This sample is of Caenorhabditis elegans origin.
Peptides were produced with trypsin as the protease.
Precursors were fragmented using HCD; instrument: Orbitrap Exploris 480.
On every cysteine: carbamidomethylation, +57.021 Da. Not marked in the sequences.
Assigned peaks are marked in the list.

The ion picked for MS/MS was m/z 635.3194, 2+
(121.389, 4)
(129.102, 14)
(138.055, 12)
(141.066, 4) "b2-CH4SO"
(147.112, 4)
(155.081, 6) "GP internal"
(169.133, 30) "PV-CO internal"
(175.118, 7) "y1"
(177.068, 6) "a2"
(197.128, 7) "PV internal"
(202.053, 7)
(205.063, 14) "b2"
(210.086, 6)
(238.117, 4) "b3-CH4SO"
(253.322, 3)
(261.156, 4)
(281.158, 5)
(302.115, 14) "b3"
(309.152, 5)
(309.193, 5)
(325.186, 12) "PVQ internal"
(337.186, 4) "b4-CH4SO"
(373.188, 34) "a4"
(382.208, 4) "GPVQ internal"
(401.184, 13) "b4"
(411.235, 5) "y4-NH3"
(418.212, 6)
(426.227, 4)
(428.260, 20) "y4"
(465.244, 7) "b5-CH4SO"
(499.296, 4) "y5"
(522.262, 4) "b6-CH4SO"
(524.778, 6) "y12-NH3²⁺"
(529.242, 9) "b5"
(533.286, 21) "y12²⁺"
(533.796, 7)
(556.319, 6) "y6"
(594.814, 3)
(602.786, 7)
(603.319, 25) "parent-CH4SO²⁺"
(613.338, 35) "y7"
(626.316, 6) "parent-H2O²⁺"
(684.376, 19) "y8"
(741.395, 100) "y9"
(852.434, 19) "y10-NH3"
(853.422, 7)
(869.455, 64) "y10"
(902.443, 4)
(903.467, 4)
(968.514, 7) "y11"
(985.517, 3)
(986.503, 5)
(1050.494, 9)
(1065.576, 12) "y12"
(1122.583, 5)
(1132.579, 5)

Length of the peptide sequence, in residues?
14 residues in total.

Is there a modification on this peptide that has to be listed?
Yes; oxidation on M1.

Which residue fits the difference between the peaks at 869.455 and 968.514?
A gap of 99.059 fits valine (V), residue mass 99.068.

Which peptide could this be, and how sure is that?
1. M[+15.9949]GPVQGAGGAPGVR, confident, 99%

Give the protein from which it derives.
RAB family (rab-1, Q9UAQ6), residues 176 to 189.

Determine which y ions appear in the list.
y1, y4, y5, y6, y7, y8, y9, y10, y11 and y12.

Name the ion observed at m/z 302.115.
The peak at m/z 302.115 comes from b3, that is, the first 3 residues (MGP), charge 1+.